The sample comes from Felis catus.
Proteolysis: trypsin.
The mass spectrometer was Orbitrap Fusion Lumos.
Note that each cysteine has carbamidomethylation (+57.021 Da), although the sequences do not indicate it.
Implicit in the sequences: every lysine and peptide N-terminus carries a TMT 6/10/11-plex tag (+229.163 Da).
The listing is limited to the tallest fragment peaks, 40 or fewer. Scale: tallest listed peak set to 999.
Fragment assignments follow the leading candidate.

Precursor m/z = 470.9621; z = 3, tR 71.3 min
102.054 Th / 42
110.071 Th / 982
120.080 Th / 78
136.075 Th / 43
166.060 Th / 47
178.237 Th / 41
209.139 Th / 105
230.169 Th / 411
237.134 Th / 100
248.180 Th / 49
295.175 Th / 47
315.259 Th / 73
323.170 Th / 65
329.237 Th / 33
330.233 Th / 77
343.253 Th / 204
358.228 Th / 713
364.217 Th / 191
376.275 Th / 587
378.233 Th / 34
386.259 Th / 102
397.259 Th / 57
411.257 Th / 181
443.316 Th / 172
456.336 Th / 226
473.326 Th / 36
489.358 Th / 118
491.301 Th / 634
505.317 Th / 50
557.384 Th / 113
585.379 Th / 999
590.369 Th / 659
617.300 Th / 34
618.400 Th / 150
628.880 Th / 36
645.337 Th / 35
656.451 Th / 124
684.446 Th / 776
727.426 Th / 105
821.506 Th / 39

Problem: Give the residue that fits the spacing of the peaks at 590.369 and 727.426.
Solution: The gap equals 137.057 and corresponds to histidine (H), which has a residue mass of 137.059.

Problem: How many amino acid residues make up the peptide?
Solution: The peptide is 8 residues long.

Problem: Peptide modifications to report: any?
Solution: No reportable modification.

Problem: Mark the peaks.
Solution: immonium E (102.054), immonium H (110.071), int(VH-CO) (209.139), cleaved tag (230.169), int(VH) (237.134), a1 (315.259), b1 (343.253), y4 2+ (364.217), y1 (376.275), b5 2+ (411.257), b2 (456.336), y2 (491.301), a3 (557.384), b3 (585.379), y3 (590.369), a4 (656.451), b4 (684.446), y4 (727.426), b5 (821.506)

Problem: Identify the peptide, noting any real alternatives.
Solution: ILEVHVDK
Certainty: 0.99

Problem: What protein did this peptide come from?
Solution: DnaJ heat shock protein family (Hsp40) member A2 (DNAJA2, A0ABI7W6J3), residues 223 to 230.

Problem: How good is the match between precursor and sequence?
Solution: With a calculated m/z of 470.9622, the error comes to -0.2 ppm.